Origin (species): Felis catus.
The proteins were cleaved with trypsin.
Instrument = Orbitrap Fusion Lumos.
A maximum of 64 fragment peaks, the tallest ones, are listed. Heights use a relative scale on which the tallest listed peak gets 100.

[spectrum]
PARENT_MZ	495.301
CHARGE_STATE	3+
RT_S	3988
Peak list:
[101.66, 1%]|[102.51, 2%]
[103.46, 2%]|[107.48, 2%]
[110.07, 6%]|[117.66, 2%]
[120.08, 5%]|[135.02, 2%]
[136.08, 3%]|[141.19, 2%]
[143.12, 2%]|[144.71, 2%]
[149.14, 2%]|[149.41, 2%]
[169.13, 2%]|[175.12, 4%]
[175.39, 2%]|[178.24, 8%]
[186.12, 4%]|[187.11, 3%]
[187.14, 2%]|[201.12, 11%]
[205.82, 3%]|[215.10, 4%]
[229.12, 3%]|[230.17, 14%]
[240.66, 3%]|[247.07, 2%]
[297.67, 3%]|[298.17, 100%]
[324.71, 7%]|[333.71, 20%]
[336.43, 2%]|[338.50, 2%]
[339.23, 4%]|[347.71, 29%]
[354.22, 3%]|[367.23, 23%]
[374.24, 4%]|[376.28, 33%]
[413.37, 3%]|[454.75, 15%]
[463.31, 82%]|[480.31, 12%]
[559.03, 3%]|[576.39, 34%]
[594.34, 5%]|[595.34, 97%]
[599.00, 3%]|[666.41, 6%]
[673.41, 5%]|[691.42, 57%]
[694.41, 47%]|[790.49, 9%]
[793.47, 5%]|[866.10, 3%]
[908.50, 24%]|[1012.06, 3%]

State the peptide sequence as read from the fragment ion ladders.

The precursor's neutral mass is 1482.881 Da, given m/z 495.301 and charge 3+.

y series read C-terminus first; origin at water plus a proton (19.018):
y1 376.28: +357.26 = K(+229.16)
y2 463.31: +87.03 = S
y3 576.39: +113.08 = L/I
y4 691.42: +115.03 = D
y5 790.49: +99.07 = V
Gap between the last y ion and the whole peptide (MH+): 693.40 = unidentified residues

b ions: N-terminus first, starting mass one proton (1.007):
b1 367.23: +366.22 = H with the terminal +229.16
b2 480.31: +113.08 = L/I
b3 595.34: +115.03 = D
b4 694.41: +99.07 = V
b5 793.47: +99.06 = V
b6 908.50: +115.03 = D
Subtracting water and the last b ion from MH+: 557.38 = unidentified residues

Spectrum assigned to [TMT6plex]-HLDVVDLSK[TMT6plex] (calc. 1482.881 Da). The steps do not tell L from I, so the letters chosen there are not shown by the ladders.

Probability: 0.99
Peak assignments: 298.17 b3++, 595.34 b3, 463.31 y2, 691.42 y4, 694.41 b4, 576.39 y3, 376.28 y1, 347.71 b4++, 908.50 b6, 367.23 b1, 454.75 b6++, 230.17 whole tag, 480.31 b2, 201.12 LS internal, 790.49 y5, 110.07 imm. H, 666.41 a4, 673.41 y4-H2O, 793.47 b5, 215.10 DV internal, 339.23 a1, 187.11 DV-CO internal, 229.12 LD internal, 240.66 b2++